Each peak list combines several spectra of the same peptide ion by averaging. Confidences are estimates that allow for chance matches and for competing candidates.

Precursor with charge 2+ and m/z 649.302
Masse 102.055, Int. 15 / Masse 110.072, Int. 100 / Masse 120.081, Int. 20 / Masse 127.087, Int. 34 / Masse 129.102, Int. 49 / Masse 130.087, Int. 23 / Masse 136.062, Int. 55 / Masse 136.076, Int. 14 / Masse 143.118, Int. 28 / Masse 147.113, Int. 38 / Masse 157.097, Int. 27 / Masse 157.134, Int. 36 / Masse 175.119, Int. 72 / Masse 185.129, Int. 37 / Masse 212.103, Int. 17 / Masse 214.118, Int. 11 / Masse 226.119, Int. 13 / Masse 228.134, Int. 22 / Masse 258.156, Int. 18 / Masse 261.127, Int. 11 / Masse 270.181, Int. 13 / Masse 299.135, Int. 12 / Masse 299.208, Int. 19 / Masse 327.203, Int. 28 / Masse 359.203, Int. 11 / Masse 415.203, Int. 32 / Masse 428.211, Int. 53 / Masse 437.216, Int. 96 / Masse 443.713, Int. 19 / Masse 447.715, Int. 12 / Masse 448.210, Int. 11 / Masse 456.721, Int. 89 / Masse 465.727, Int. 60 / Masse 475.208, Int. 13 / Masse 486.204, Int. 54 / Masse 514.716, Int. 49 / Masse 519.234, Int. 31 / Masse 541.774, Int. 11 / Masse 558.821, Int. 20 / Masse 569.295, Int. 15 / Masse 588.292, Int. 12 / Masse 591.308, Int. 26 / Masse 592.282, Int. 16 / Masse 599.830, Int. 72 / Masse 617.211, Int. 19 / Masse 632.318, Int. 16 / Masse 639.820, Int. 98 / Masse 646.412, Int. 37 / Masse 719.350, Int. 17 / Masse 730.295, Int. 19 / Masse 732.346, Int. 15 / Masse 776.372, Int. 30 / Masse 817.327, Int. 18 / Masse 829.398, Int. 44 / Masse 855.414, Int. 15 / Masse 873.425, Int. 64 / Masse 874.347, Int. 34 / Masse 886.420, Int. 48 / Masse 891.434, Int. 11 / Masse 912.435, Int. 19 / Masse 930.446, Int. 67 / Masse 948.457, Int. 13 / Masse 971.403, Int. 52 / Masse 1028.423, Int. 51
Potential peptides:
- VGIGPGSIC[Carbamidomethyl]TT[Phospho]R 85%
- VGIGPGSIC[Carbamidomethyl]T[Phospho]TR 15%
Mods: carbamidomethylation on C9 and phosphorylation on T11 | Calculated monoisotopic mass: 1296.5897 Da | Share of listed intensity explained: 46% | Source protein: Inosine-5'-monophosphate dehydrogenase (guaB, P0ADG7) | Species: Escherichia coli | Stretches of unproven order: V1-G2, C9-T11
Identified fragments, assuming the first:
437.22 → y8-H3PO4(2+)
175.12 → y1
930.45 → y9-H3PO4
873.43 → y8-H3PO4
465.73 → y9-H3PO4(2+)
486.20 → y8(2+)
971.40 → y8
1028.42 → y9
129.10 → a2
514.72 → y9(2+)
874.35 → y7
519.23 → y4-H3PO4
776.37 → y7-H3PO4
327.20 → b4
157.10 → b2
228.13 → internal GIG
617.21 → y4
299.21 → a4
730.30 → y5
817.33 → y6
258.16 → y2-H3PO4
719.35 → y6-H3PO4
212.10 → internal GPG
632.32 → y5-H3PO4
270.18 → b3
299.14 → internal GPGS
359.20 → y3-H3PO4

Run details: The sample originates from Escherichia coli. How were the ions fragmented? By HCD.